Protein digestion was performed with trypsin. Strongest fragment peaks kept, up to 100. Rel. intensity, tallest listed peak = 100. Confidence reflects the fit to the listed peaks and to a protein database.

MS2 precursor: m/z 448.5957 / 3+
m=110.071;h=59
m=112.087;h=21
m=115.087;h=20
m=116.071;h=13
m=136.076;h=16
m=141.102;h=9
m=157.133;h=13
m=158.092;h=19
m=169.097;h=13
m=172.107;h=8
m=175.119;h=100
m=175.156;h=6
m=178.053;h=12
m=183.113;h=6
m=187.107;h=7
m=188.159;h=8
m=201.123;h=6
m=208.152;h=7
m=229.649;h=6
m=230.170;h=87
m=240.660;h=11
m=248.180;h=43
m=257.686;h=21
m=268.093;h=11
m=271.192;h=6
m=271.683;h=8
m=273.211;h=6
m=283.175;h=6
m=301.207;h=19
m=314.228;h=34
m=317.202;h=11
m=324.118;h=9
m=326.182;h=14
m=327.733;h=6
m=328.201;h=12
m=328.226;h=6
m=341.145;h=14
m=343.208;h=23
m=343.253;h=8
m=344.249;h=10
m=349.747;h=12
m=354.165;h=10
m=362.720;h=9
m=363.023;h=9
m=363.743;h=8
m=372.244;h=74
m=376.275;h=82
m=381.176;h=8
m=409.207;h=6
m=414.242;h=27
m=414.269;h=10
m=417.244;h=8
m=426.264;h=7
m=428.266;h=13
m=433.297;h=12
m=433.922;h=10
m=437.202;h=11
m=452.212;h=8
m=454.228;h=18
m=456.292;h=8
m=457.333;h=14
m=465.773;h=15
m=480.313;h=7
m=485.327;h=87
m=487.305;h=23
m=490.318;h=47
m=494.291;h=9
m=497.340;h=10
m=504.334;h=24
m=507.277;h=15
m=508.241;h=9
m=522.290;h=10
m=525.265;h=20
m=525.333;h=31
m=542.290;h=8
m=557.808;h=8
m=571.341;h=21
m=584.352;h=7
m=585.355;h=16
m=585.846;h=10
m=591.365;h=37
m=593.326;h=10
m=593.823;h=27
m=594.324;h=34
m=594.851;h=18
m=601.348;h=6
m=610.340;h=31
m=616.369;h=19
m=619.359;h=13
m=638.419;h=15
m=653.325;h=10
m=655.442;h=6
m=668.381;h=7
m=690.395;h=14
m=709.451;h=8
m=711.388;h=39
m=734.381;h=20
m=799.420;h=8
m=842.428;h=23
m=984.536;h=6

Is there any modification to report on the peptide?
Yes; a TMT 6/10/11-plex tag on the N-terminus.

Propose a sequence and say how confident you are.
* [TMT6plex]-AAIMTGRAPAR, secure, 99%

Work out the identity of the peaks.
immonium R-17 = 112.087, y1-17 = 158.092, y3(2+) = 172.107, y1 = 175.119, intact tag = 230.170, a1 = 273.211, b1 = 301.207, y3-17 = 326.182, y3 = 343.208, a2 = 344.249, b2 = 372.244, y4 = 414.242, a3 = 457.333, b7(2+) = 465.773, b3 = 485.327, y10(2+) = 522.290, y6-17 = 610.340, b4 = 616.369, y7-17 = 711.388, y8-17 = 842.428
Another precursor seems to contribute: [TMT6plex]-RGVIAEGGK[TMT6plex] [z=3] - y1 = 376.275, y2 = 433.297, y3 = 490.318, y4 = 619.359, b4 = 655.442, y5 = 690.395